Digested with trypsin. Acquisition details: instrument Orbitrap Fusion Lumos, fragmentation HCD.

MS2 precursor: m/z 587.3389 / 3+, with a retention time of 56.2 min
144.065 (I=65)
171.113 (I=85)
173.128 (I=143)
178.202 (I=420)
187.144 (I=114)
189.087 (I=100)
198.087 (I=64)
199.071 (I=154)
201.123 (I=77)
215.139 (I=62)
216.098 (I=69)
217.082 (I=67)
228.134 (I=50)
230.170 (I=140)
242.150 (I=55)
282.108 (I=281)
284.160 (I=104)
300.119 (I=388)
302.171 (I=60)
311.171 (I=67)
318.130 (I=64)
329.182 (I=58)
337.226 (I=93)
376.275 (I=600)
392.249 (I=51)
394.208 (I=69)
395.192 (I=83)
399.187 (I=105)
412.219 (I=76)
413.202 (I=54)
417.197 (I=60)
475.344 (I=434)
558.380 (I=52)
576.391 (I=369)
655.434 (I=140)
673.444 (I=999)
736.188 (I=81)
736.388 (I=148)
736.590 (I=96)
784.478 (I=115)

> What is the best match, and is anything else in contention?
DTTVQSLTLQPTVK(+229.16), almost certain, 99%

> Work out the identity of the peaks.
[(673.444, "y4"), (376.275, "y1"), (475.344, "y2"), (300.119, "b3-18"), (576.391, "y3"), (199.071, "b2-18"), (173.128, "int(TV-28)"), (230.170, "cleaved tag"), (655.434, "y4-18"), (784.478, "y5-17"), (187.144, "int(LT-28)"), (399.187, "b4-18"), (284.160, "int(TTV-18)"), (189.087, "a2"), (337.226, "y4(2+)"), (201.123, "int(TV)"), (216.098, "int(QS)"), (311.171, "int(TVQ-18)"), (217.082, "b2"), (318.130, "b3"), (198.087, "int(QS-18)"), (215.139, "int(LT)"), (302.171, "int(TTV)"), (417.197, "b4"), (329.182, "int(TVQ)"), (242.150, "int(LQ)"), (558.380, "y3-18"), (392.249, "y5-18(2+)"), (228.134, "int(VQ)")]

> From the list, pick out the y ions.
y1, y2, y3 and y4.

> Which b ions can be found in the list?
b2, b3 and b4.

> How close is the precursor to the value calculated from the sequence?
Referenced to the computed m/z of 587.3383, the error is +1.1 ppm.